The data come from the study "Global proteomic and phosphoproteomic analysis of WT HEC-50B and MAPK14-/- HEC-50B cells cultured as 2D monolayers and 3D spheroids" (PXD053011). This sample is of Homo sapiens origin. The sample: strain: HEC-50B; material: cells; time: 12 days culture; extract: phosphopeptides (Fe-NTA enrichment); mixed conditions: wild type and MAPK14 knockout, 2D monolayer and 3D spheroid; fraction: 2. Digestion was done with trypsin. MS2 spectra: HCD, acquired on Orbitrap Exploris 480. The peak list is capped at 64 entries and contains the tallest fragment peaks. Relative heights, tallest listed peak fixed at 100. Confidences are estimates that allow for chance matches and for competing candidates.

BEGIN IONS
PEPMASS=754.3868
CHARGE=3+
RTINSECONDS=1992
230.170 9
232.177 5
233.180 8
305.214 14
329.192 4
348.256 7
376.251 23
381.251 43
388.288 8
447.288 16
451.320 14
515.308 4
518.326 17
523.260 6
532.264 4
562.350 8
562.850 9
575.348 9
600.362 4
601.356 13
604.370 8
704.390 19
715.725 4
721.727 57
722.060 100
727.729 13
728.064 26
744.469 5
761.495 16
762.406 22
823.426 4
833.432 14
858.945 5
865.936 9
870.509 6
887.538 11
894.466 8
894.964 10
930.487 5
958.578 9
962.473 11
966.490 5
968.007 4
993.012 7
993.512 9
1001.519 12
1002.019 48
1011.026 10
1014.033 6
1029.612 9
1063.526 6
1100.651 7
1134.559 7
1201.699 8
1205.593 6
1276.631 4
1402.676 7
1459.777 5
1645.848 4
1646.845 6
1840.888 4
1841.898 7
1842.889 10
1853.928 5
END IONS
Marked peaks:
cleaved tag: 305.214
a1: 348.256
b1: 376.251
y4++: 381.251
b2: 447.288
y1: 451.320
y8-H3PO4++: 515.308
b3: 518.326
b4: 575.348
y10-H3PO4++: 601.356
b5: 704.390
parent-H3PO4+++: 721.727
parent-H3PO4+++ iso1: 722.060
y4-NH3: 744.469
y4: 761.495
y14-H3PO4++: 823.426
b6: 833.432
y15-H3PO4++: 858.945
y6-H3PO4: 887.538
y16-H3PO4++: 894.466
y16-H3PO4++ iso1: 894.964
y7-H3PO4: 958.578
b7: 962.473
y8-H3PO4: 1029.612
b8: 1063.526
y9-H3PO4: 1100.651
b9: 1134.559
y10-H3PO4: 1201.699
b10: 1205.593
b11: 1276.631
b13-H3PO4: 1402.676
y12-H3PO4: 1459.777
y14-H3PO4: 1645.848
y14-H3PO4 iso1: 1646.845
ID: (tmtpro)-AAAGEEETAAAGS(ph)PGRK(tmtpro) [0.99]
Chemical formula: C79[13C]14H156N23[15N]4O35P
Theoretical neutral mass: 2260.1346 Da
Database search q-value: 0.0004
Organism: Homo sapiens
Observed mass: 2260.139 Da
Residues the ladder does not order: G12-S13, P14-R16